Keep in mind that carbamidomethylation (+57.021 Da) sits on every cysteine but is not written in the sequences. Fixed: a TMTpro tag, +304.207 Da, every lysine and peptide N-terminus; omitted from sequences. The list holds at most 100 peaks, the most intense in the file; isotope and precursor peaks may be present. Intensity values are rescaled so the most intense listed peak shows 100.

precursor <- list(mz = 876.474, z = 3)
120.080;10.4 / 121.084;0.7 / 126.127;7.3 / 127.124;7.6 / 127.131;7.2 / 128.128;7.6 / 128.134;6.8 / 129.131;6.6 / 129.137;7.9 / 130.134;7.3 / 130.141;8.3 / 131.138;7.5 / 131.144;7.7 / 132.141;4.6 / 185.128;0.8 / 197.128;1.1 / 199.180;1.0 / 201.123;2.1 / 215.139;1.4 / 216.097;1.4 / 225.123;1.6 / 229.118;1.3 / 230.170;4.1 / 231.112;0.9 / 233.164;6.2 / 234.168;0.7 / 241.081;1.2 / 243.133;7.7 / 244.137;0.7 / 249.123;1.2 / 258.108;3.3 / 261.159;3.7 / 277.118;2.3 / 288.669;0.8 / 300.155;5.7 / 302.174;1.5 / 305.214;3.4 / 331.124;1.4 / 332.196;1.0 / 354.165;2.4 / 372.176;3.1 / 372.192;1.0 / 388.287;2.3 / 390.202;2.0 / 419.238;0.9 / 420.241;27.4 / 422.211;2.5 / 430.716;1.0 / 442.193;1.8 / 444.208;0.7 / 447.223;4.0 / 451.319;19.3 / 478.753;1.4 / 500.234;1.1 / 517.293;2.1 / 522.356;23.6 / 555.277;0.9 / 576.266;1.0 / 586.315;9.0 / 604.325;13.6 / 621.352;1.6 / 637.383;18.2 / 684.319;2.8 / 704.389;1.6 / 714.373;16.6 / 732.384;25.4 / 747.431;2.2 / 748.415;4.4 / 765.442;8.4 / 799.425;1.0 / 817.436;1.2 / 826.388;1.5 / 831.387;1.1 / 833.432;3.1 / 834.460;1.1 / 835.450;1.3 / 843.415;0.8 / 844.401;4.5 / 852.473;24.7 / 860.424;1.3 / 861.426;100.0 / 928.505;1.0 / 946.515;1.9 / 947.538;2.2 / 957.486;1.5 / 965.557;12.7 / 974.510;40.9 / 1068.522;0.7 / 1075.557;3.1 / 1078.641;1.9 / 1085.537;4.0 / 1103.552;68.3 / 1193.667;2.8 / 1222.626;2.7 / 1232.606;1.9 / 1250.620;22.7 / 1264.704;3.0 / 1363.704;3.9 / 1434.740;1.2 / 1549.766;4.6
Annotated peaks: 451.319 is y1, 522.356 is y2, 637.383 is y3, 765.442 is y4, 852.473 is y5, 965.557 is y6, 1078.641 is y7, 1193.667 is y8, 1264.704 is y9, 420.241 is b1, 517.293 is b2, 604.325 is b3, 732.384 is b4, 861.426 is b5, 974.510 is b6, 1103.552 is b7, 1250.620 is b8, 1363.704 is b9, 1434.740 is b10, 1549.766 is b11, 747.431 is y4-18, 748.415 is y4-17, 834.460 is y5-18, 835.450 is y5-17, 947.538 is y6-18, 586.315 is b3-18, 714.373 is b4-18, 843.415 is b5-18, 844.401 is b5-17, 957.486 is b6-17, 1085.537 is b7-18, 1232.606 is b8-18, 704.389 is a4, 833.432 is a5, 946.515 is a6, 1075.557 is a7, 1222.626 is a8, 185.128 is internal IA, 201.123 is internal LS, 215.139 is internal EL-28, 216.097 is internal SQ, 225.123 is internal EL-18, 229.118 is internal DI, 233.164 is internal FI-28, 243.133 is internal EL, 249.123 is internal EF-28, 258.108 is internal QE, 261.159 is internal FI, 277.118 is internal EF, 300.155 is internal IAD, 331.124 is internal SQD, 332.196 is internal FIA, 354.165 is internal ELE-18, 372.176 is internal ELE, 372.192 is internal LEF-18, 390.202 is internal LEF, 442.193 is internal PSQE, 444.208 is internal LSQD, 447.223 is internal FIAD, 500.234 is internal QELE, 555.277 is internal PSQEL, 684.319 is internal PSQELE, 120.080 is F immonium, 305.214 is intact tag, 126.127 is reporter, 127.124 is reporter, 127.131 is reporter, 128.128 is reporter, 128.134 is reporter, 129.131 is reporter, 129.137 is reporter, 130.134 is reporter, 130.141 is reporter, 131.138 is reporter, 131.144 is reporter, 132.141 is reporter, 121.084 is F immonium iso1, 234.168 is internal FI-28 iso1, 244.137 is internal EL iso1
Ranking: {"DPSQELEFIADILSQDAK": "99%"}
Mods: only the fixed ones
Molecular formula: C104[13C]14H189N23[15N]4O39
Calculated monoisotopic mass: 2626.3987 Da
Bonds covered: 17 of 17
Source protein: Protein farnesyltransferase/geranylgeranyltransferase type-1 subunit alpha (Fnta, Q61239)
Residues: 181-198
Taxon: Mus musculus
Measured neutral mass: 2626.400 Da
Residues whose order the peaks leave open: none

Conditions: The specimen is from Mus musculus. Conditions of this sample: material: chondrocytes; extract: total protein (unenriched); fraction: 01. The digesting enzyme was trypsin. Note that the instrument was Orbitrap Fusion Lumos.